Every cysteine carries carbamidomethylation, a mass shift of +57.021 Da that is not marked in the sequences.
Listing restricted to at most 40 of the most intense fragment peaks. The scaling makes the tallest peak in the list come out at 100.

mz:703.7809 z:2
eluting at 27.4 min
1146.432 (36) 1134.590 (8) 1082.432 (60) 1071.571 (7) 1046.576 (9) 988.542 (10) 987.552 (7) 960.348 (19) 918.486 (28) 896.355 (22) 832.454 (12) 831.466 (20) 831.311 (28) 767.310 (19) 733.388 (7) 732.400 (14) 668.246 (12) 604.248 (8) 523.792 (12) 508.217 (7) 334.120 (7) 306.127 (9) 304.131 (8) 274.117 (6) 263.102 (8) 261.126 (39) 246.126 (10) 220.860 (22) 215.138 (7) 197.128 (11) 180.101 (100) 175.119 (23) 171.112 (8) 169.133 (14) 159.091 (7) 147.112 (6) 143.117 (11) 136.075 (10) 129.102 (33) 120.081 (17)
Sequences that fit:
#1 IM[Oxidation]WEYCGM[Oxidation]ER (prob. 99%)
Calculated monoisotopic mass: 1405.5465 Da
Intensity explained: 43%
Backbone bonds with an ion: 6 of 9
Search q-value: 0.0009
Residues whose order the peaks leave open: I1-M2, G7-E9
Peaks accounted for:
y1	175.119
y4	508.217
y5	668.246
y6	831.311
y7	960.348
y8	1146.432
b2	261.126
y5-CH4SO	604.248
y6-CH4SO	767.310
y7-CH4SO	896.355
y8-CH4SO	1082.432
b2-CH4SO	197.128
immonium Y	136.075
immonium W	159.091

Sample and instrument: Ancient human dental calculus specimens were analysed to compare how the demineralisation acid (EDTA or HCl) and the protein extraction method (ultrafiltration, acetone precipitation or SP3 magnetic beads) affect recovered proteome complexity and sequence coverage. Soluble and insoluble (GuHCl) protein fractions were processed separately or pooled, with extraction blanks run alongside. The sample: organism: Homo sapiens; material: ancient dental calculus; protein fraction: insoluble (GuHCl). Digest: trypsin.